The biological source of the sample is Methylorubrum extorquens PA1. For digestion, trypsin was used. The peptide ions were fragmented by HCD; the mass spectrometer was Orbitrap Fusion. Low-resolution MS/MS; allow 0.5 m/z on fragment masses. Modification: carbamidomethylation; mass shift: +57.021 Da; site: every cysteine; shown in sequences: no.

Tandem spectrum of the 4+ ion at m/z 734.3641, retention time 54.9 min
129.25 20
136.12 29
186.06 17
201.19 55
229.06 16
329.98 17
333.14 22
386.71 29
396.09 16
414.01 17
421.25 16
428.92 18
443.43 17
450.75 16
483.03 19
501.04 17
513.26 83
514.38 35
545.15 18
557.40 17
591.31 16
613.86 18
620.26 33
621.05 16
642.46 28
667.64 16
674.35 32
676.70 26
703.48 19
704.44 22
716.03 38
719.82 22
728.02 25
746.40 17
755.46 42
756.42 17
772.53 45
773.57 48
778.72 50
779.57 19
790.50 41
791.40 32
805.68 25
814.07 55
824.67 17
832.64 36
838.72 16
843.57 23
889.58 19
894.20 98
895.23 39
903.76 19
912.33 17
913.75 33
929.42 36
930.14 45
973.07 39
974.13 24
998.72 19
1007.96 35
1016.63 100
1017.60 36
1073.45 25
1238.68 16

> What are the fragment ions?
y3++ (201.19), y8 (843.57), y13++ (728.02), y15++ (814.07), y16++ (894.20), y17++ (929.42), y17+++ (620.26), y18++ (973.07), y19++ (1016.63), y20++ (1073.45), y20+++ (716.03), b6 (703.48), b7 (790.50), b7++ (396.09), b21+++ (755.46), b16-H2O++ (832.64), y14++ or b22+++ (778.72), imm(Y) (136.12)

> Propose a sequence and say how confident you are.
IRGVNYSISSACATSNHCIGNAAEIIR (prob. 0.99)

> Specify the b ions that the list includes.
b6, b7 and b21.

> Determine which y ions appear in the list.
y3, y8, y13, y15, y16, y17, y18, y19 and y20.

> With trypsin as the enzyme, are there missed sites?
No cut occurred after R2, so the count is 1.